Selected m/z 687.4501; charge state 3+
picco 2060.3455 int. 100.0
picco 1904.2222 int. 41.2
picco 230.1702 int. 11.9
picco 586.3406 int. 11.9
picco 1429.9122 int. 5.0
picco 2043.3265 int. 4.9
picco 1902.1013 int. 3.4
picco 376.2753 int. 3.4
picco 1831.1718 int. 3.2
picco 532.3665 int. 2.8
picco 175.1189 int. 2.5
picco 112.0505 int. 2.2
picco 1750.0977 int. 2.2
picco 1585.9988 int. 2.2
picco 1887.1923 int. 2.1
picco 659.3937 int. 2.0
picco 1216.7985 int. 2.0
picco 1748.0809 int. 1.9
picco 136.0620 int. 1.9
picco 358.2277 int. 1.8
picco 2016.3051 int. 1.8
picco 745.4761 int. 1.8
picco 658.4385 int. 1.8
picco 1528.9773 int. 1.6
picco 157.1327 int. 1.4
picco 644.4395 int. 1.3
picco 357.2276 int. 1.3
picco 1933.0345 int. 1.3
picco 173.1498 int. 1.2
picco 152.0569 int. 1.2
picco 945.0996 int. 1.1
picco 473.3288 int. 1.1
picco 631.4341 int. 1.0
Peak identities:
376.2753	y1
532.3665	y3
631.4341	y4
745.4761	y5
1216.7985	b5
658.4385	b6 2+
1429.9122	b7
1528.9773	b8
1585.9988	b9
2060.3455	precursor
230.1702	whole tag
Assignment: (+229.16)-TK(+229.16)GNK(+229.16)VNVGVK(+229.16)
ID confidence: fairly high
Elemental formula: C81[13C]16H170N20[15N]4O23
Calculated mass: 2059.3289 Da
Precursor error: -0.2 ppm
Share of listed intensity explained: 59%
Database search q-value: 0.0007
Taxon: Homo sapiens
Neutral mass: 2059.328 Da
Order not fixed by the main ion series: T1-K5

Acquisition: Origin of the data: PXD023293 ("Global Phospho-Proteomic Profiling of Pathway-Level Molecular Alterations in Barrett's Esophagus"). Sample species: Homo sapiens. The sample: material: esophageal biopsy; multiplexed: Barrett's esophagus, paired adjacent normal and non-Barrett's control biopsies. Enzyme: trypsin. Which instrument? Q Exactive HF-X. Charge deconvolution was applied to those fragments whose charge was readable.